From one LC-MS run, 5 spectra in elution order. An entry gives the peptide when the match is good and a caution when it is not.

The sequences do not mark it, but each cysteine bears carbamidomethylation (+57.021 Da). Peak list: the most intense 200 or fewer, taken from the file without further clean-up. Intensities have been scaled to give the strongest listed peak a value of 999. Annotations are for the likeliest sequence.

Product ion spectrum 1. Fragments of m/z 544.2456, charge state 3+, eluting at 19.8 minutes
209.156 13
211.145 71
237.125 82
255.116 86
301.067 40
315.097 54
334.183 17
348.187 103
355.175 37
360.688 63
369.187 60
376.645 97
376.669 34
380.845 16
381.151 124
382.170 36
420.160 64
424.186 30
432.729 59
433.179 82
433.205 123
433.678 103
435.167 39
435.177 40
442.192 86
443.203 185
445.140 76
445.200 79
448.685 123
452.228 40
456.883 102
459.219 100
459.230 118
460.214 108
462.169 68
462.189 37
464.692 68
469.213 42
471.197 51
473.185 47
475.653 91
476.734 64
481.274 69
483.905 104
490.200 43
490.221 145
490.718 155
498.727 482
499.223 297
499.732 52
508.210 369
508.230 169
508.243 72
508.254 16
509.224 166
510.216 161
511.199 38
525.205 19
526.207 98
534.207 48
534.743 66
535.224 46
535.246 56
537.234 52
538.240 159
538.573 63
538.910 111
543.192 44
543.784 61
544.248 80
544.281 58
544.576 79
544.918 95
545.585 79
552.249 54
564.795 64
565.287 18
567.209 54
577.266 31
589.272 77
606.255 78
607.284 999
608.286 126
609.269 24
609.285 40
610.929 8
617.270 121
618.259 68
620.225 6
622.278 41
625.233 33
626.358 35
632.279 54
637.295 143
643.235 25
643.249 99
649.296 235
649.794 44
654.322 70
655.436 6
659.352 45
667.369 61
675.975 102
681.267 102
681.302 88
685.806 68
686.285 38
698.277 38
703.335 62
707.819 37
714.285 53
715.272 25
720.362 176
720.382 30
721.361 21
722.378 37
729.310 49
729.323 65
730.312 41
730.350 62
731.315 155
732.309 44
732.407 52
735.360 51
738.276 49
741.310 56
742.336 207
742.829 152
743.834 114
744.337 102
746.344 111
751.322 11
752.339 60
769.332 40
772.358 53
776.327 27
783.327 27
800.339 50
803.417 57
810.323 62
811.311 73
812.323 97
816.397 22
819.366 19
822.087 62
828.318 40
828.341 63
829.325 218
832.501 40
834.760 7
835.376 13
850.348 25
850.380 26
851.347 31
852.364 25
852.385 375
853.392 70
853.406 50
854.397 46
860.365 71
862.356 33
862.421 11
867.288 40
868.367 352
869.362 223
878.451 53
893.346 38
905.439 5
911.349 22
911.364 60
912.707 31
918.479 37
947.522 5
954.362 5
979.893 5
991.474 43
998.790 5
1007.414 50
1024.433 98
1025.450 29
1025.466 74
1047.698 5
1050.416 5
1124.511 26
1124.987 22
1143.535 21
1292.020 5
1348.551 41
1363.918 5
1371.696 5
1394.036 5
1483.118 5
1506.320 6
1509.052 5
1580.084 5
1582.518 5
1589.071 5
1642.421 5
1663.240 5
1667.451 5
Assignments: 348.19 is y3; 360.69 is y6^2+; 381.15 is int. AHGD; 435.18 is b4-H2O; 459.23 is y8-H2O^2+; 490.20 is y4-H2O; 508.21 is y4; 510.22 is b5; 538.24 is p-H2O^3+; 538.57 is p-H2O^3+ iso1; 538.91 is p-H2O^3+ iso2; 544.25 is p^3+; 552.25 is y10-H2O^2+; 589.27 is y5-H2O; 607.28 is y5; 608.29 is y5 iso1; 609.29 is y5 iso2; 625.23 is b6; 649.30 is y12-H2O^2+; 649.79 is y12-H2O^2+ iso1; 703.34 is y6-NH3; 720.36 is y6; 721.36 is y6 iso1; 742.34 is y14^2+; 803.42 is y7-H2O; 810.32 is b8; 893.35 is b9-H2O; 911.36 is b9; 1007.41 is b10-NH3; 1024.43 is b10
Top candidate: FN[Ammonia-loss]AHGDANTIVCNSK
Posterior probability: 40%
Alternative assignments: FNAHGDAN[Ammonia-loss]TIVCNSK [30%]; another sequence or form [30%]
Localization is not certain.

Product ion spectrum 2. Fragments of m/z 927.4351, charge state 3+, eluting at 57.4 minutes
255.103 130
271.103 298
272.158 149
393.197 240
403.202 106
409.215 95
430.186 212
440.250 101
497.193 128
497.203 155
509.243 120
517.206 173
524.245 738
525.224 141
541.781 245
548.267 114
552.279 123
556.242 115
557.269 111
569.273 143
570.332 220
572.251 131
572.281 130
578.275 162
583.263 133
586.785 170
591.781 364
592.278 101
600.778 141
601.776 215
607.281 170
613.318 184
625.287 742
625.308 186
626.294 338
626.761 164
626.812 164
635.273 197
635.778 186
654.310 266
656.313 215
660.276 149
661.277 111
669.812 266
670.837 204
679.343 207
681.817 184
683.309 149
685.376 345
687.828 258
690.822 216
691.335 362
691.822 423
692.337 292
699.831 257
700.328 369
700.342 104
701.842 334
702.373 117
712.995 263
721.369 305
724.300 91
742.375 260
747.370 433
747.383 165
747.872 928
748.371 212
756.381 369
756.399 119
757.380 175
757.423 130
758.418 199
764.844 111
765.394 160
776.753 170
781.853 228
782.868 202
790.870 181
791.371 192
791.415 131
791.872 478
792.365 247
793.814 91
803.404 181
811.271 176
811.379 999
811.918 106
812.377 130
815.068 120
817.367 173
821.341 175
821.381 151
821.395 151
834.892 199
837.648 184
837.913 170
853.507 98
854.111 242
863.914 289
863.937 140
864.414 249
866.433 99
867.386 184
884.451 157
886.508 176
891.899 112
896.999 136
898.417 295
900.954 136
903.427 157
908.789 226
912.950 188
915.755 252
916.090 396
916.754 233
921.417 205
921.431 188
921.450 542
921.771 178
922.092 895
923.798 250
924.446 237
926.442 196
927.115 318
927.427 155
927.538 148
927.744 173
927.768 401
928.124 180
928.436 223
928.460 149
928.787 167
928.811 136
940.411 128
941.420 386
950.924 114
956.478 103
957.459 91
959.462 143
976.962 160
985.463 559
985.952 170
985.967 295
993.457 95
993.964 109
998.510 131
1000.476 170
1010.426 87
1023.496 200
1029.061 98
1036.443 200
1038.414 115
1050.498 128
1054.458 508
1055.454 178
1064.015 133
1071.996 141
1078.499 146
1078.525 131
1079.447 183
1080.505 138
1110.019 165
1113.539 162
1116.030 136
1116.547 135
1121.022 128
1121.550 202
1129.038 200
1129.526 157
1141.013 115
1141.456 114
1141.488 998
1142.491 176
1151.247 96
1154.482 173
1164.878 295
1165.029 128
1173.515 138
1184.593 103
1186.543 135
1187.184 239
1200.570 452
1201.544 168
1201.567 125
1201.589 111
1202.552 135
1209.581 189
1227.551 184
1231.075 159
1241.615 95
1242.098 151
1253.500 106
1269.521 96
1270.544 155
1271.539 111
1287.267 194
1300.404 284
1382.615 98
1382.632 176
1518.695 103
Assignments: 272.16 is b3; 409.22 is y3; 440.25 is int. PTLQ; 517.21 is int. SNEW; 524.25 is y4; 548.27 is b10-H2O^2+; 557.27 is b10^2+; 572.28 is b5; 591.78 is b11-H2O^2+; 592.28 is b11-H2O^2+ iso1; 600.78 is b11^2+; 607.28 is y5-H2O; 625.29 is y5; 626.29 is y5 iso1; 626.76 is y10-NH3^2+; 635.27 is y10^2+; 635.78 is y10^2+ iso1; 683.31 is y11-NH3^2+; 685.38 is b6; 690.82 is b13-H2O^2+; 691.34 is b13-NH3^2+; 691.82 is y11^2+; 699.83 is b13^2+; 700.33 is b13^2+ iso1; 747.37 is b14-H2O^2+; 747.87 is b14-NH3^2+; 748.37 is b14-NH3^2+ iso1; 756.38 is b14^2+; 756.40 is b7; 781.85 is y13-H2O^2+; 790.87 is y13^2+; 791.37 is y13^2+ iso1; 811.38 is y6; 812.38 is y6 iso1; 863.91 is b16^2+; 864.41 is b16^2+ iso1; 884.45 is b8; 891.90 is y15^2+; 898.42 is y23^3+; 921.43 is p-H2O^3+; 921.77 is p-H2O^3+ iso1; 940.41 is y7; 976.96 is b18-NH3^2+; 985.46 is b18^2+; 985.97 is b18^2+ iso1; 998.51 is b9; 1036.44 is y8-H2O; 1054.46 is y8; 1055.45 is y8 iso1; 1078.50 is b19^2+; 1113.54 is b10; 1129.04 is b20^2+; 1141.49 is y9; 1142.49 is y9 iso1; 1165.03 is y20-NH3^2+; 1186.54 is b21^2+; 1200.57 is b11; 1201.57 is b11 iso1; 1382.63 is y11
Top candidate: SALYHIAQNDSPTLQSNEWTDSFR
Posterior probability: 90%

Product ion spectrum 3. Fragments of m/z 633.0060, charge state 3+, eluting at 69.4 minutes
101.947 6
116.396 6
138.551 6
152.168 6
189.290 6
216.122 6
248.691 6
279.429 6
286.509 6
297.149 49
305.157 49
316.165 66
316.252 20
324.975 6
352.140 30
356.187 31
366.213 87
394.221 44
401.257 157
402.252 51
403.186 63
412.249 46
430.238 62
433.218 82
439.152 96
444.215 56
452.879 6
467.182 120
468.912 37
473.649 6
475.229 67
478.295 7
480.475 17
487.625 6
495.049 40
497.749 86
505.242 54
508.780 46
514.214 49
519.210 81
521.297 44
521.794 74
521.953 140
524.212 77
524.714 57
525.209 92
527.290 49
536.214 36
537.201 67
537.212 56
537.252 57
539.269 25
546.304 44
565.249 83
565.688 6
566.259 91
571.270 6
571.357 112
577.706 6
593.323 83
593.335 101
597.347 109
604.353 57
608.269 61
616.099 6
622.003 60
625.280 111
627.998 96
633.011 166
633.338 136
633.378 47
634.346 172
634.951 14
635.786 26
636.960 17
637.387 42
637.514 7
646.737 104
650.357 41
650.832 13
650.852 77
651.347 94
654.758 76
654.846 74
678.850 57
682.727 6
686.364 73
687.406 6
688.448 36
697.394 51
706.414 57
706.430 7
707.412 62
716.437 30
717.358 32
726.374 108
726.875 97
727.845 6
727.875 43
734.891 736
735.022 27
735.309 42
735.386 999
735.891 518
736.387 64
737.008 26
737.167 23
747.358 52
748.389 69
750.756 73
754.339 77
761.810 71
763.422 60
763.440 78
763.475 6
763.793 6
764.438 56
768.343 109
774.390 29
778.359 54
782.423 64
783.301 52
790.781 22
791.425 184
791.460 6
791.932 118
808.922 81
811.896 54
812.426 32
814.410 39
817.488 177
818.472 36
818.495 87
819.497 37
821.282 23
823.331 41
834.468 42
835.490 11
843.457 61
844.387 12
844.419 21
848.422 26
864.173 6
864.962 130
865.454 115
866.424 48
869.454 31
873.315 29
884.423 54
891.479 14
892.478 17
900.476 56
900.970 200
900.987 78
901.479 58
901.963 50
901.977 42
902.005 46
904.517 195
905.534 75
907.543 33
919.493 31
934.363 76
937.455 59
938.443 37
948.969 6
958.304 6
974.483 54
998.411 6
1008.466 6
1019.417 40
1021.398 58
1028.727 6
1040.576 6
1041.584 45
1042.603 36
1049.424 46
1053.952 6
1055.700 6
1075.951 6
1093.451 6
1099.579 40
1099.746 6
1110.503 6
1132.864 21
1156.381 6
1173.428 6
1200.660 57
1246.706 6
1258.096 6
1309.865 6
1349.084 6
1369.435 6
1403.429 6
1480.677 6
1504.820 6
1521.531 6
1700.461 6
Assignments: 305.16 is y2-NH3; 316.17 is b3; 521.30 is y9^2+; 597.35 is b6; 633.01 is p^3+; 650.85 is y11^2+; 686.36 is y12^2+; 716.44 is y6; 726.37 is y13-NH3^2+; 726.88 is y13-NH3^2+ iso1; 734.89 is y13^2+; 735.39 is y13^2+ iso1; 735.89 is y13^2+ iso2; 736.39 is y13^2+ iso3; 782.42 is y14-H2O^2+; 791.43 is y14^2+; 791.93 is y14^2+ iso1; 817.49 is y7; 818.50 is y7 iso1; 819.50 is y7 iso2; 864.96 is y15^2+; 891.48 is y16-H2O^2+; 900.48 is y16^2+; 904.52 is y8; 1041.58 is y9
Top candidate: PAFIPAQMHSTLAPIFR
Posterior probability: 99%

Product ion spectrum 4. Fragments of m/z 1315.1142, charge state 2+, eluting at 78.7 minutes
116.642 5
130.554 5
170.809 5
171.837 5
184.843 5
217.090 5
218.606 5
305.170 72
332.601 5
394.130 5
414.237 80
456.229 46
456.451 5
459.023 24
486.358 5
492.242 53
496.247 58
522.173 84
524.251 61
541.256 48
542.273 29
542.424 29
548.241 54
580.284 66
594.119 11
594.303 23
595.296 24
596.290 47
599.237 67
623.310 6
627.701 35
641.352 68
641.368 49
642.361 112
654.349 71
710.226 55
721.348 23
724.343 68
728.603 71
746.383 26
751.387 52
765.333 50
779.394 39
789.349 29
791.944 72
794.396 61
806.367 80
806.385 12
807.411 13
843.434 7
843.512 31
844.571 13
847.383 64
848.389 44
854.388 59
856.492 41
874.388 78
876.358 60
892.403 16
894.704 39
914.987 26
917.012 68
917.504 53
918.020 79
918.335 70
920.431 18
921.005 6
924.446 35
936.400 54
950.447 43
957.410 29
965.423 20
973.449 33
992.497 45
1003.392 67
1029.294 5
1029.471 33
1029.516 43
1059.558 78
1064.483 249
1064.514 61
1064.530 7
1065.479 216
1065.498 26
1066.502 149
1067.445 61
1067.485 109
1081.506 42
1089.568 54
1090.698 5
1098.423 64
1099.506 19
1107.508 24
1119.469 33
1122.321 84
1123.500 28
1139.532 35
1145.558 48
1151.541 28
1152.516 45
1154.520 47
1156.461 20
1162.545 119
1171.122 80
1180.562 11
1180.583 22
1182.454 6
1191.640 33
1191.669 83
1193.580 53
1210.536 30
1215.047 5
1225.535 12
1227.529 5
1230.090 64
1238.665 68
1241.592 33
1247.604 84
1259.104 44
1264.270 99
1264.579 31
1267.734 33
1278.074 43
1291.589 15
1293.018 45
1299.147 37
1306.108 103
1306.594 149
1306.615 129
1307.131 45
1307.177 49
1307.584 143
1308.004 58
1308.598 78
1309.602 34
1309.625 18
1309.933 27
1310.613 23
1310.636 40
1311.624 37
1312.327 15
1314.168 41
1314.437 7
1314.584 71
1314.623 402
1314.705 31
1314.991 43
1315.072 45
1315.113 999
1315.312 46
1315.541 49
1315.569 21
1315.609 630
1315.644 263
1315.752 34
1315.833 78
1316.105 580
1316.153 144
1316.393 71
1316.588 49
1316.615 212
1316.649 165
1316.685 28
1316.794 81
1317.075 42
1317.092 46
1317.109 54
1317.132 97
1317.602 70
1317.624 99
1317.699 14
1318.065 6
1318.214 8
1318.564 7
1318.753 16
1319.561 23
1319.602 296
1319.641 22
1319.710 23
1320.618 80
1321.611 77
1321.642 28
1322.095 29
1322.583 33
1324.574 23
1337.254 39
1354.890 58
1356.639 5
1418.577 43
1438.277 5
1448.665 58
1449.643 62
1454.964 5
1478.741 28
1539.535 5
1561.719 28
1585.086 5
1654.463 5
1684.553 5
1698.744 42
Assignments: 789.35 is b7-NH3; 806.39 is b7; 892.40 is y9-H2O; 920.43 is b8; 1064.48 is y11; 1065.48 is y11 iso1; 1067.49 is b9; 1151.54 is y12; 1162.55 is b10-H2O; 1180.58 is b10; 1291.59 is b11-H2O; 1306.11 is p-NH3^2+; 1306.62 is p-NH3^2+ iso1; 1309.63 is b11; 1310.64 is b11 iso1; 1319.60 is y14; 1448.67 is y15; 1561.72 is y16
Top candidate: AVTFSNWNFLEPASPGGCVAMSTGK as its M+1 isotope
Posterior probability: 60%
Alternative assignments: another sequence or form [40%]

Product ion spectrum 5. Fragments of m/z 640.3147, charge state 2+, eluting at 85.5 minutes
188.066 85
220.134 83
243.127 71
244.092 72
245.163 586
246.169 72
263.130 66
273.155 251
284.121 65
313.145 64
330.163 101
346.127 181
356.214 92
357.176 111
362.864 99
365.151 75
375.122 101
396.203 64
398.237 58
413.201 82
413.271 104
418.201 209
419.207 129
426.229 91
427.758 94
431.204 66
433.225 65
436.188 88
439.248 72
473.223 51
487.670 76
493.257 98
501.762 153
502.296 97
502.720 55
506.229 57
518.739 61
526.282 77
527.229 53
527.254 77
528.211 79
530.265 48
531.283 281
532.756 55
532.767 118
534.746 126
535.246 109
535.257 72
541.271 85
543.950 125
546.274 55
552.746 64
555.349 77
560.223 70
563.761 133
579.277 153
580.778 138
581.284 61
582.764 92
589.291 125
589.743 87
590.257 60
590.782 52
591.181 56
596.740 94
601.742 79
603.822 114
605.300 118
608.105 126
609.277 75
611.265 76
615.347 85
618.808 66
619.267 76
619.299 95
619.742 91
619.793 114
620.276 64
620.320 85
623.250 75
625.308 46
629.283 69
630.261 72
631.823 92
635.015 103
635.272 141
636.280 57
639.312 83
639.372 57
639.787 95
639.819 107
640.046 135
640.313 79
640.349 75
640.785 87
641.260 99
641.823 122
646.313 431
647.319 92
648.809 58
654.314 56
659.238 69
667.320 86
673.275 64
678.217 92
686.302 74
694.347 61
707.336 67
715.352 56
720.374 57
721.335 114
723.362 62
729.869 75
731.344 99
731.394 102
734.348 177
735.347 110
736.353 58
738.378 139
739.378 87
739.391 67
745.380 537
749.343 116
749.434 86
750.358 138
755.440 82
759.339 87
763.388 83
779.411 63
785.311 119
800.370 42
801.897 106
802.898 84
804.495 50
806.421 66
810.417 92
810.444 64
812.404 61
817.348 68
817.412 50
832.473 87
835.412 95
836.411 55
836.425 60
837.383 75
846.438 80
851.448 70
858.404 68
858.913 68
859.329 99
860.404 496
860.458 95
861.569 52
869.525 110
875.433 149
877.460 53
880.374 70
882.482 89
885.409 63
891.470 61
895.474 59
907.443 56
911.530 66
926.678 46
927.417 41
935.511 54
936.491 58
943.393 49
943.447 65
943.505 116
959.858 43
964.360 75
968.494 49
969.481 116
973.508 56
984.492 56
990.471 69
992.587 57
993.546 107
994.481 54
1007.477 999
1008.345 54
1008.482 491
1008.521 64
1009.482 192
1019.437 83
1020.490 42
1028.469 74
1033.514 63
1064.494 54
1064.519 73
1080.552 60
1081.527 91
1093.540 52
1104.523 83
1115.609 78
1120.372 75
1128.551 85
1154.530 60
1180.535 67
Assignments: 244.09 is int. GGE; 245.16 is a2; 273.16 is b2; 357.18 is int. IGGE; 418.20 is y4; 531.28 is y5; 535.26 is b4; 629.28 is y6-NH3; 640.31 is p^2+; 646.31 is y6; 647.32 is y6 iso1; 731.34 is b6-H2O; 745.38 is y7; 749.34 is b6; 860.40 is y8; 1007.48 is y9; 1008.48 is y9 iso1; 1009.48 is y9 iso2; 1154.53 is y10
Top candidate: [Delta:H(2)C(2)]-VFFDVDIGGER
Posterior probability: 75%
Alternative assignments: another sequence or form [25%]

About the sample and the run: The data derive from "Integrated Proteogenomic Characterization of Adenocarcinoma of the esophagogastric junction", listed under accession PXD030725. Sample source (organism): Homo sapiens. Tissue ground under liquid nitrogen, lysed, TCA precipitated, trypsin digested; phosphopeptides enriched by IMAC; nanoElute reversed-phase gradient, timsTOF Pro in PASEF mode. Sample conditions: material: esophagogastric junction tissue. The peptides result from digestion with trypsin.